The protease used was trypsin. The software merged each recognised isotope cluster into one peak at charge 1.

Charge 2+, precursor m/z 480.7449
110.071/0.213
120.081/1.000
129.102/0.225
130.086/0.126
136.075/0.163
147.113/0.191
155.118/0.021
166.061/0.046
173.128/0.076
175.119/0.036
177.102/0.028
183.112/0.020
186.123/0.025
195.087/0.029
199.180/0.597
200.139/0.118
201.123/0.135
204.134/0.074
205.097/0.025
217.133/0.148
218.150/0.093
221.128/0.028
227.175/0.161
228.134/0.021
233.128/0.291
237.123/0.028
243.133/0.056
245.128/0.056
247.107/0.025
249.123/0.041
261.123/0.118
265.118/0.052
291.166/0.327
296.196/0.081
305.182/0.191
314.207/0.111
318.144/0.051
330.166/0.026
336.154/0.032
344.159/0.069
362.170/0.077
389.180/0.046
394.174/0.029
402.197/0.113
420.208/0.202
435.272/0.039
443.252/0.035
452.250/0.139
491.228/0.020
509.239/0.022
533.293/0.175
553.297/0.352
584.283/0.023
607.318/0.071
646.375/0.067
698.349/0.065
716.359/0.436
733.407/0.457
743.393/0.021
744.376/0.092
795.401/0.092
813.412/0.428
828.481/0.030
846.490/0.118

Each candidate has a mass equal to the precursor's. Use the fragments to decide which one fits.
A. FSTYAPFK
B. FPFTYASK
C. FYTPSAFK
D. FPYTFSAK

Choose D, FPYTFSAK.

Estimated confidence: secure
Identified fragments: y1+ at 147.113 | y2+ at 218.150 | y3+ at 305.182 | y4+ at 452.250 | y5+ at 553.297 | y6+ at 716.359 | y7+ at 813.412 | b2+ at 245.128 | b4+ at 509.239 | y1-H2O+ at 129.102 | y1-NH3+ at 130.086 | y2-H2O+ at 200.139 | y2-NH3+ at 201.123 | y6-H2O+ at 698.349 | y7-H2O+ at 795.401 | b4-H2O+ at 491.228 | a2+ at 217.133 | int(TF-CO) at 221.128 | int(PY-CO) at 233.128 | int(YT-CO) at 237.123 | int(YT-H2O) at 247.107 | int(TF) at 249.123 | int(PY) at 261.123 | int(YT) at 265.118 | int(TFS-H2O) at 318.144 | int(TFS) at 336.154 | int(PYT-H2O) at 344.159 | int(PYT) at 362.170 | imm F at 120.081 | imm Y at 136.075